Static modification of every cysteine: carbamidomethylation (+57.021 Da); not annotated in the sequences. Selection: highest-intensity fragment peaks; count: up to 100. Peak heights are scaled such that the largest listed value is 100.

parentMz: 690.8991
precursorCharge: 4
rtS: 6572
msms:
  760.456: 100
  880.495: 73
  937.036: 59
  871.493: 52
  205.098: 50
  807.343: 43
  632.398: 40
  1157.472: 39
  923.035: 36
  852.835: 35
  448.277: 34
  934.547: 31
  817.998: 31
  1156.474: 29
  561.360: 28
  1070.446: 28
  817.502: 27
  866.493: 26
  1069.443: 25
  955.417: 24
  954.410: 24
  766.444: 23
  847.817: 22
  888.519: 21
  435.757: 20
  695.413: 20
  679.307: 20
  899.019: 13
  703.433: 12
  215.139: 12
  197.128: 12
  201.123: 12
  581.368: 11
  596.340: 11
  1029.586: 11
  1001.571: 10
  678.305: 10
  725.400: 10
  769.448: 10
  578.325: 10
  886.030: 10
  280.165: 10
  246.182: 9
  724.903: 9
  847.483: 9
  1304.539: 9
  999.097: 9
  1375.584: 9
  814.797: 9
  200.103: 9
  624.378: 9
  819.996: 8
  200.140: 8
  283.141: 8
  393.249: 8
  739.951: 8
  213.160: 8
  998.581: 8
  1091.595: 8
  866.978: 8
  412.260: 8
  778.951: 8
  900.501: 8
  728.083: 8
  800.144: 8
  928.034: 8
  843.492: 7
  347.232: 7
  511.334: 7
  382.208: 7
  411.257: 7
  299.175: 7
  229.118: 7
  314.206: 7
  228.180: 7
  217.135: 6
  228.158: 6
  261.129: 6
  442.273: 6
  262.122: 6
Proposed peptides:
* GFGTTLGNSLRRVLLSSLQGAAITTVK (good, 90%)
Modifications: none
Chemical formula: C121H210N36O37
Matched intensity: 46%
Protein match: DNA-directed RNA polymerase subunit alpha (rpoA, Q1D748)
Measured neutral mass: 2759.567 Da
Ions assigned: int(TL-H2O) 197.128 | int(GAA) 200.103 | int(SL) 201.123 | b2 205.098 | int(VL) 213.160 | int(TL) 215.139 | y2 246.182 | b3 262.122 | int(LLS) 314.206 | y3 347.232 | y9-H2O²⁺ 435.757 | y4 448.277 | y5 561.360 | y6 632.398 | y7 703.433 | y8 760.456 | y23³⁺ 800.144 | y16-H2O²⁺ 819.996 | y25³⁺ 852.835 | y9-NH3 871.493 | b17²⁺ 880.495 | y9 888.519 | b18-H2O²⁺ 928.034 | b18²⁺ 937.036 | b20²⁺ 1029.586 | b22-H2O²⁺ 1091.595

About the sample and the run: Sample: Myxococcus xanthus DK 1622. Experimental condition: strain: DK1622 derivative. Enzyme: trypsin. Acquisition instrument: Q Exactive.